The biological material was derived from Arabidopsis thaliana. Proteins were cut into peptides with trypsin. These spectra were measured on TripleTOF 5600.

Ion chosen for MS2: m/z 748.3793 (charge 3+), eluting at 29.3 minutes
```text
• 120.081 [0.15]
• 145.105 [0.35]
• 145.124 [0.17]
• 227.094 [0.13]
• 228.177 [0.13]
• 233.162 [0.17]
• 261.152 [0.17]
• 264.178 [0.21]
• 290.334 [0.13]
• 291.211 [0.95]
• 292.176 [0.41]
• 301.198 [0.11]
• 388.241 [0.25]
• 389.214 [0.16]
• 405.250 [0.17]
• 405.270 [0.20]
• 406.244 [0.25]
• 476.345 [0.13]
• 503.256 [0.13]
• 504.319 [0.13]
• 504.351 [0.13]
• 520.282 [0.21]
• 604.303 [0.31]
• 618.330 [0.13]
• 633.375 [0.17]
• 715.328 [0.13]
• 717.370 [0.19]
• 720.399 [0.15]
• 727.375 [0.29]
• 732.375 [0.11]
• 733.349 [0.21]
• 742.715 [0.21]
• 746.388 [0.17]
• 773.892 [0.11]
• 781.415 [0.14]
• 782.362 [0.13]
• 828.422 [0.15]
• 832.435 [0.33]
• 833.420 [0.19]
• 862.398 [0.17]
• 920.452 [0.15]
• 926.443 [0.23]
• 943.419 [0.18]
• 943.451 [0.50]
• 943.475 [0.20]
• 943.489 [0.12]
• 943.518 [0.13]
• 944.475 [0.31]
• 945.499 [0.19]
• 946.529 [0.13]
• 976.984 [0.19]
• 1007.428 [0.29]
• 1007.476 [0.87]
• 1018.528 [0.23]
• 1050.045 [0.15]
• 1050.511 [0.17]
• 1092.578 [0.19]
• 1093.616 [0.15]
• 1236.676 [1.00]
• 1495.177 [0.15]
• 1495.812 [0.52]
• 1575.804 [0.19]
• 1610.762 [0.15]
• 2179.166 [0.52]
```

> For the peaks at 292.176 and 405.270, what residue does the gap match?
The separation is 113.094, consistent with leucine or isoleucine (L/I) at residue mass 113.084.

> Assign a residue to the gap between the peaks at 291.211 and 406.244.
The difference is 115.033, which corresponds to aspartate (D), residue mass 115.027.

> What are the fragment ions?
imm(F) (120.081), a1 (264.178), y1 (291.211), b1 (292.176), y2-NH3 (389.214), b2 (405.270), y2 (406.244), y3-NH3 (503.256), y3 (520.282), int SEK(itraq4)D (604.303), b4 (633.375), y5-CH4SO (717.370), b5 (720.399), precursor-NH3+++ (742.715), y7 (1007.476), b8 (1236.676), y11 (1610.762)

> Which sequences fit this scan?
#1 (itraq4)-FLVESEK(itraq4)DPENM(ox)NDK(itraq4), 99%

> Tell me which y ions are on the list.
y1, y2, y3, y7 and y11.